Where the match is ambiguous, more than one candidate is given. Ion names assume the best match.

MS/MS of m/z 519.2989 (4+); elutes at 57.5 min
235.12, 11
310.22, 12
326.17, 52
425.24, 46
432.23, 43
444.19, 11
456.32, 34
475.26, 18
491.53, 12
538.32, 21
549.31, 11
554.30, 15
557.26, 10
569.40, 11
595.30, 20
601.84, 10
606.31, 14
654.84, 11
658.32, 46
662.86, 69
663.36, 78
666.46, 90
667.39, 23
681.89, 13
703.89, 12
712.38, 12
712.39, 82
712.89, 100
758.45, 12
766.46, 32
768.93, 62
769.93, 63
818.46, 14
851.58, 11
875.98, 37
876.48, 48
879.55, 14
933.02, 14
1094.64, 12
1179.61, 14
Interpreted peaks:
ion	m/z
y4	432.23
y6	658.32
y11++	606.31
y12++	662.86
y13++	712.39
y13+++	475.26
y14++	768.93
y15++	818.46
y16++	875.98
b5	538.32
y13-NH3++	703.89
int. PID	326.17
int. PIDV	425.24
y12++ isotope	663.36
y13++ isotope	712.89
y16++ isotope	876.48
What it could be:
  IPIDVIVLDRPGKPEGPMK (0.90)
Modifications: none; Precursor error: +0.4 ppm; Share of listed intensity explained: 61%; Bond coverage: 8 of 18; Precursor neutral mass: 2073.166 Da

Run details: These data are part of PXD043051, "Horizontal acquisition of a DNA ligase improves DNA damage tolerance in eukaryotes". The sample material stems from Adineta vaga. Peptides were produced with trypsin as the protease. These spectra were measured on timsTOF Pro.